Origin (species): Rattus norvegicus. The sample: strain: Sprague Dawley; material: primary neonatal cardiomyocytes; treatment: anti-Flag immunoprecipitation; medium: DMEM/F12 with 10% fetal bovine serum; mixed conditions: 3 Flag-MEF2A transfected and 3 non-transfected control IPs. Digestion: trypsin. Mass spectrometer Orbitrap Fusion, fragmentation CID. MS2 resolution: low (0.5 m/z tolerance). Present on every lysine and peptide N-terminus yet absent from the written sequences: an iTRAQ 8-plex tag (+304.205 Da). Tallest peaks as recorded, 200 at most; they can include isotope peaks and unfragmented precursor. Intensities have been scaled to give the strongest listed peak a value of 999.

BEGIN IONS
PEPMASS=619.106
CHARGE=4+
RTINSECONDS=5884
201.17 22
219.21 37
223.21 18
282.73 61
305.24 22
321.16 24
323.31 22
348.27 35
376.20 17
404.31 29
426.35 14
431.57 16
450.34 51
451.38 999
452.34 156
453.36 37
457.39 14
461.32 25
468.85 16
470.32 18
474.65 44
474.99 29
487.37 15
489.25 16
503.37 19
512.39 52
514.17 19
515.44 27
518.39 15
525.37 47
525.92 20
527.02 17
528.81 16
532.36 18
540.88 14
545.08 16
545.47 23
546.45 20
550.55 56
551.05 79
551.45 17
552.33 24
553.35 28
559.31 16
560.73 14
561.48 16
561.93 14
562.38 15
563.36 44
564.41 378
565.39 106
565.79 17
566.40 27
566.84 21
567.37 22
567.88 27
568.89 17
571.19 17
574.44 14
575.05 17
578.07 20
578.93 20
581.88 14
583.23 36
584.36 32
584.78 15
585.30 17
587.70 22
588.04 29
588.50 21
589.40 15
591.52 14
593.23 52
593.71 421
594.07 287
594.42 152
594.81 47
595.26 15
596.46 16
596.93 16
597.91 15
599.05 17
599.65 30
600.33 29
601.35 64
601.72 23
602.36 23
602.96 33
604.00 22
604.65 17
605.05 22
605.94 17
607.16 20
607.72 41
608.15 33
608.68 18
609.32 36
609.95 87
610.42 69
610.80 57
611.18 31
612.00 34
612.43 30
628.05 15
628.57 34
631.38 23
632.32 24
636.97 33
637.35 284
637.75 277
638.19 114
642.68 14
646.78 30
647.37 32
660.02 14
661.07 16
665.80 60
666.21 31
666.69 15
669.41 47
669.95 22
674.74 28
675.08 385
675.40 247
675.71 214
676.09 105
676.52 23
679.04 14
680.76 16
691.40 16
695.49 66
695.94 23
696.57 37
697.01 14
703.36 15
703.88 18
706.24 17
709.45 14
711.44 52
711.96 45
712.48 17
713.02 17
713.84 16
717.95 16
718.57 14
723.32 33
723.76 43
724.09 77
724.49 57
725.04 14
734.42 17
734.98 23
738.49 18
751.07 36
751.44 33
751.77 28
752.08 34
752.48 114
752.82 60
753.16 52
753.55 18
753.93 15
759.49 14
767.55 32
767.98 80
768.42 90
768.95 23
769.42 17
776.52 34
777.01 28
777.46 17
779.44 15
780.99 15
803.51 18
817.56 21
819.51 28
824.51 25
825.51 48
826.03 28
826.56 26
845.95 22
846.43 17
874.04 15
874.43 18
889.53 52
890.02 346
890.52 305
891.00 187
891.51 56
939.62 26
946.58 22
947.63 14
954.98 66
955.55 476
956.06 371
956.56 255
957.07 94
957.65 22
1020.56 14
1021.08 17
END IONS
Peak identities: 451.38 [y1], 564.41 [y2], 695.49 [y3], 824.51 [y4], 404.31 [b1], 768.42 [b8++], 890.02 [b10++], 955.55 [b11++], 452.34 [y1 13C], 565.39 [y2 13C]
Putative peptide: VNVKNEEIDEMIK
Conf.: 99%
Formula: C87[13C]21H185N26[15N]3O33S
Theoretical neutral mass: 2472.4026 Da
Matched intensity: 24%
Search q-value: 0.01